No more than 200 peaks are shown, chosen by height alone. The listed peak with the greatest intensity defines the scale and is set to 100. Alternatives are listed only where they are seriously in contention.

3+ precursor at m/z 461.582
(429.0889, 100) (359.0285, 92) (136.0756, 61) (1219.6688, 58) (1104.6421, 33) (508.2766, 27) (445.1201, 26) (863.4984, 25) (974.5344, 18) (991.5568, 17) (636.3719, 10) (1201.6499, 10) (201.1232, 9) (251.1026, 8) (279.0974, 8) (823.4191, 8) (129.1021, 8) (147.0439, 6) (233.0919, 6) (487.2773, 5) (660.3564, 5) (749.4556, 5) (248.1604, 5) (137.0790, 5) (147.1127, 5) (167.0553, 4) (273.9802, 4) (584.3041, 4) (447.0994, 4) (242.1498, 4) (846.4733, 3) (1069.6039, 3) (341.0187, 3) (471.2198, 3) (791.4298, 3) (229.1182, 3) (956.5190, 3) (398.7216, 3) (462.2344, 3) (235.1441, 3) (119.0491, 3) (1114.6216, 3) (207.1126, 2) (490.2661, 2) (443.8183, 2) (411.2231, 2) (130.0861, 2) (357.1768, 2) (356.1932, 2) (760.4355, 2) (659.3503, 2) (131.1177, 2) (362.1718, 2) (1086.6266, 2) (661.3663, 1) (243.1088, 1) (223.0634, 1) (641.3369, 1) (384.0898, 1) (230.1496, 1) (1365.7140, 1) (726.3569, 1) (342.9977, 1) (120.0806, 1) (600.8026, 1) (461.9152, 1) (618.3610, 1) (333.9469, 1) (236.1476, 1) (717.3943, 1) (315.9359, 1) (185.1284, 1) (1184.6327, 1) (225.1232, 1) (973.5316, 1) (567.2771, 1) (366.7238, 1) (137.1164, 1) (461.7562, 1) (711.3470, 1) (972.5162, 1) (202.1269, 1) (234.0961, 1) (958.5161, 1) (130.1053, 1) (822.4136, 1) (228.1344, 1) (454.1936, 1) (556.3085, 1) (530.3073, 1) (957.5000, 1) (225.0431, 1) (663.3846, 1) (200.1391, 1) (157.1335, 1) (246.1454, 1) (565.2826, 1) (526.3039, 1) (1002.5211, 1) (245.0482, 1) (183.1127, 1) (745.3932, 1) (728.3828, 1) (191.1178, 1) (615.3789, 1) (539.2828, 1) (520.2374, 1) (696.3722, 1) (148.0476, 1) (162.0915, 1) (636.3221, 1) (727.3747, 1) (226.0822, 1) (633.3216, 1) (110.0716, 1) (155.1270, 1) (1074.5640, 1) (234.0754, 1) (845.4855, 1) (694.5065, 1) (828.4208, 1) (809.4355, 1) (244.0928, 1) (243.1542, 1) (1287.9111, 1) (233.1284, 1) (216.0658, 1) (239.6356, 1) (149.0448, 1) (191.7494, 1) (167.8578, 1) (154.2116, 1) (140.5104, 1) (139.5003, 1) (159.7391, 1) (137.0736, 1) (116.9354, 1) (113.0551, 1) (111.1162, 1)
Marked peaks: [(147.1127, "y1 +K"), (248.1604, "y2 +T"), (411.2231, "y3 +Y"), (508.2766, "y4 +P"), (636.3719, "y5 +K"), (749.4556, "y6 +L"), (863.4984, "y7 +N"), (991.5568, "y8 +Q"), (1104.6421, "y9 +L"), (1219.6688, "y10 +D"), (279.0974, "b2 +YD"), (520.2374, "b4 +LQ"), (972.5162, "b8"), (129.1021, "y1-H2O"), (130.0861, "y1-NH3"), (230.1496, "y2-H2O"), (490.2661, "y4-H2O"), (618.3610, "y5-H2O"), (845.4855, "y7-H2O"), (846.4733, "y7-NH3"), (974.5344, "y8-NH3"), (487.2773, "y8-H2O++"), (1086.6266, "y9-H2O"), (1201.6499, "y10-H2O"), (251.1026, "a2"), (200.1391, "internal NL-CO"), (201.1232, "internal DL-CO"), (228.1344, "internal NL"), (229.1182, "internal DL"), (242.1498, "internal LQ"), (243.1088, "internal QN"), (356.1932, "internal LQN"), (357.1768, "internal DLQ"), (362.1718, "internal PYT"), (471.2198, "internal DLQN"), (136.0756, "immonium Y"), (130.1053, "y1-H2O isotope"), (137.0790, "immonium Y isotope"), (202.1269, "internal DL-CO isotope"), (243.1542, "internal LQ isotope")]
Proposed sequence: YDLQNLKPYTK (firm, 99%)
Formula: C64H99N15O19
Calculated monoisotopic mass: 1381.7242 Da
Share of listed intensity explained: 51%
Source protein: Receptor-type tyrosine-protein phosphatase C (PTPRC, P08575)
Taxon: Homo sapiens
Precursor neutral mass: 1381.724 Da

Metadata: Organism of origin: Homo sapiens. Recorded for this sample: strain: Jurkat T cells with heavy-labelled Raji B cells; material: PD-1-OST affinity-purified complexes from cell lysate; extract: Strep-Tactin affinity purification. Proteolysis: trypsin. Instrument used: Orbitrap Fusion Lumos. Peaks come from MaxQuant's processed lists, in which most multiply charged fragments are given as 1+.